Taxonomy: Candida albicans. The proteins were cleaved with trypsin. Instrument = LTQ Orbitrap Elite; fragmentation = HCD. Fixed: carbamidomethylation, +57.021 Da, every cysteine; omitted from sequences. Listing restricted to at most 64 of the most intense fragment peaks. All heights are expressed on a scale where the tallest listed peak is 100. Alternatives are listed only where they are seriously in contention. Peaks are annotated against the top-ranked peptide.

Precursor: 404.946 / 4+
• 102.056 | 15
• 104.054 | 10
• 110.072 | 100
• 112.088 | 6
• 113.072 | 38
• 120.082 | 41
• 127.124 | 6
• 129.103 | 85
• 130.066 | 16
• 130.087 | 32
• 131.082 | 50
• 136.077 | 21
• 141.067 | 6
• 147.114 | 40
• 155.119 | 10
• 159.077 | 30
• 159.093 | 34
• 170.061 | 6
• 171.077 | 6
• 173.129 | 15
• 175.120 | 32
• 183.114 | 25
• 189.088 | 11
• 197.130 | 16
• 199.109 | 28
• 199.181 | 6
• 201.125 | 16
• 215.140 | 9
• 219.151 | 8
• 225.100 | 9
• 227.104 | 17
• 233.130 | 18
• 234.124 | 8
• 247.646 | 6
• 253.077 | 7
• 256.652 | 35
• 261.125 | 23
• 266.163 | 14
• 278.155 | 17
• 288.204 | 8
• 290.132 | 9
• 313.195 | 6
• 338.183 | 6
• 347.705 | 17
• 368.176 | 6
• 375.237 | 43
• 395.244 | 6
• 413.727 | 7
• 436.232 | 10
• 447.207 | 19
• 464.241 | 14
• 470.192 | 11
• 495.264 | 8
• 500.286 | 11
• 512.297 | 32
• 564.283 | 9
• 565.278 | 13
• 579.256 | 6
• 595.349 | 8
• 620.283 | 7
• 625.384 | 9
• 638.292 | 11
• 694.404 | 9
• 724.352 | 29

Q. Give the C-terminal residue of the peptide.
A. The residue is lysine (K).

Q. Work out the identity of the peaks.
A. 147.11 y1 | 278.16 y2 | 724.35 y5 | 159.08 b2 | 447.21 b8^2 | 129.10 y1-H2O | 130.09 y1-NH3 | 261.13 y2-NH3 | 141.07 b2-H2O | 131.08 a2 | 470.19 int(PEQD) | 102.06 imm. E | 104.05 imm. M | 110.07 imm. H | 136.08 imm. Y | 159.09 imm. W

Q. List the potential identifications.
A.
1) GTPEQDHKPYWMK (99%)

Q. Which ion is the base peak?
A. The annotation at m/z 110.072 is imm. H, which stands for the immonium ion of histidine.

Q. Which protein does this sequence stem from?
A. Cytochrome c oxidase subunit 4, mitochondrial (COX4, Q5ALV5), residues 116 to 128.

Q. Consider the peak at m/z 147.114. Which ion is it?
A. The peak at m/z 147.114 comes from y1, that is, the last residue (K), charge 1+.

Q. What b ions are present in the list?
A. b2 and b8.